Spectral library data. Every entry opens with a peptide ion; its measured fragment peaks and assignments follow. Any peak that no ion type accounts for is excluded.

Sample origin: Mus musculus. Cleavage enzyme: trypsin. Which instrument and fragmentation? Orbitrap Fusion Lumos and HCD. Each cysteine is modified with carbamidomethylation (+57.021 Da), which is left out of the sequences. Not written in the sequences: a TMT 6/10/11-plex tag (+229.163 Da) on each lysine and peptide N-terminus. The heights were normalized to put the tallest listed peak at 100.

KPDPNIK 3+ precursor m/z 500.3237
212.103 : 3 (internal PN), 213.087 : 1 (internal PD), 230.170 : 23 (whole tag), 294.218 : 7 (b1++), 325.187 : 1 (internal PNI), 350.732 : 2 (y4++)
376.276 : 14 (y1), 400.258 : 100 (b3++), 489.360 : 8 (y2), 494.650 : 2 (precursor-NH3+++), 505.806 : 6 (b5++), 559.434 : 3 (a1)
562.348 : 1 (b6++), 586.377 : 2 (y3-NH3), 587.429 : 8 (b1), 603.403 : 7 (y3), 683.430 : 2 (y4-NH3), 700.456 : 68 (y4)
799.508 : 8 (b3), 815.483 : 2 (y5), 912.536 : 11 (y6), 1010.603 : 1 (b5)
Match probability: 99%

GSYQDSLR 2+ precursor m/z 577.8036
136.076 : 19 (imm. Y), 158.092 : 20 (y1-NH3), 175.119 : 67 (y1), 230.170 : 100 (whole tag), 271.176 : 11 (y2-NH3), 287.192 : 11 (b1)
288.203 : 8 (y2), 374.224 : 20 (b2), 375.235 : 97 (y3), 509.293 : 12 (a3), 537.287 : 40 (b3), 665.346 : 15 (b4)
780.372 : 72 (b5), 839.412 : 6 (a6), 849.391 : 8 (b6-H2O), 867.403 : 25 (b6), 868.407 : 67 (y7)
Match probability: 99%

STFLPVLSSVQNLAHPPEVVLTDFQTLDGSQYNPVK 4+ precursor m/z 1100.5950
120.081 : 11 (imm. F), 169.133 : 5 (internal PV-CO), 197.128 : 4 (internal PV), 212.103 : 5 (internal NP), 230.170 : 16 (whole tag), 276.134 : 5 (internal FQ)
324.155 : 4 (internal PPE), 376.276 : 45 (y1), 418.250 : 6 (b2), 423.223 : 10 (internal PPEV), 475.344 : 7 (y2), 522.292 : 11 (internal PPEVV)
537.324 : 5 (a3), 565.318 : 23 (b3), 572.397 : 100 (y3), 635.376 : 8 (internal PPEVVL), 650.408 : 6 (a4), 669.412 : 4 (y4-NH3)
678.402 : 57 (b4), 686.440 : 39 (y4), 849.503 : 29 (y5), 874.524 : 30 (b6), 912.514 : 8 (b15++), 960.535 : 5 (y6-NH3)
977.563 : 7 (y6), 987.608 : 17 (b7), 1064.596 : 5 (y7), 1074.088 : 9 (b18++), 1074.647 : 6 (b8), 1121.616 : 17 (y8)
1123.623 : 12 (b19++), 1124.124 : 20 (b19++ iso1), 1143.660 : 5 (b9-H2O), 1161.670 : 5 (b9), 1173.158 : 18 (b20++), 1173.658 : 29 (b20++ iso1)
1219.622 : 4 (y9-NH3), 1229.698 : 7 (b21++), 1230.201 : 13 (b21++ iso1), 1236.643 : 15 (y9), 1242.729 : 6 (b10-H2O), 1260.740 : 5 (b10)
1271.713 : 5 (b22-NH3++), 1337.737 : 12 (b23++), 1338.238 : 24 (b23++ iso1), 1349.725 : 6 (y10), 1450.780 : 5 (y11), 1502.840 : 5 (b12)
1503.843 : 5 (b12 iso1), 1615.924 : 6 (b13), 1686.964 : 15 (b14), 1824.022 : 10 (b15)
Match probability: 99%

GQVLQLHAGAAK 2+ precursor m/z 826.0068
209.103 : 6 (internal HA), 230.170 : 68 (whole tag), 287.192 : 18 (b1), 322.187 : 6 (internal LHA), 376.276 : 39 (y1), 387.255 : 23 (a2)
415.250 : 58 (b2), 447.313 : 23 (y2), 486.324 : 41 (a3), 514.319 : 63 (b3), 518.350 : 16 (y3), 575.372 : 56 (y4)
599.409 : 11 (a4), 627.403 : 54 (b4), 646.409 : 59 (y5), 727.467 : 15 (a5), 755.461 : 100 (b5), 783.468 : 66 (y6)
840.551 : 9 (a6), 868.545 : 44 (b6), 896.552 : 24 (y7), 977.611 : 11 (a7), 988.581 : 4 (b7-NH3), 1005.605 : 25 (b7)
1024.612 : 11 (y8), 1076.642 : 13 (b8), 1133.661 : 7 (b9), 1137.694 : 9 (y9)
Match probability: 99%

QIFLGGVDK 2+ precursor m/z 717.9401
230.170 : 89 (whole tag), 233.165 : 2 (internal IF-CO), 261.160 : 3 (internal IF), 330.234 : 33 (a1), 358.229 : 100 (b1), 359.250 : 2 (y1-NH3)
375.202 : 2 (internal FLGG), 376.276 : 75 (y1), 443.318 : 19 (a2), 471.313 : 62 (b2), 474.275 : 3 (y2-NH3), 491.303 : 20 (y2)
590.384 : 14 (a3), 601.355 : 2 (b3-NH3), 618.381 : 65 (b3), 647.393 : 18 (y4), 686.403 : 2 (y5-H2O), 703.471 : 7 (a4)
704.414 : 65 (y5), 708.936 : 2 (precursor-H2O++), 709.427 : 7 (precursor-NH3++), 731.465 : 30 (b4), 788.487 : 18 (b5), 817.498 : 38 (y6)
845.508 : 20 (b6), 916.582 : 7 (a7), 944.576 : 11 (b7), 946.555 : 2 (y7-H2O), 964.566 : 51 (y7), 1059.604 : 29 (b8)
1077.647 : 30 (y8)
Match probability: 99%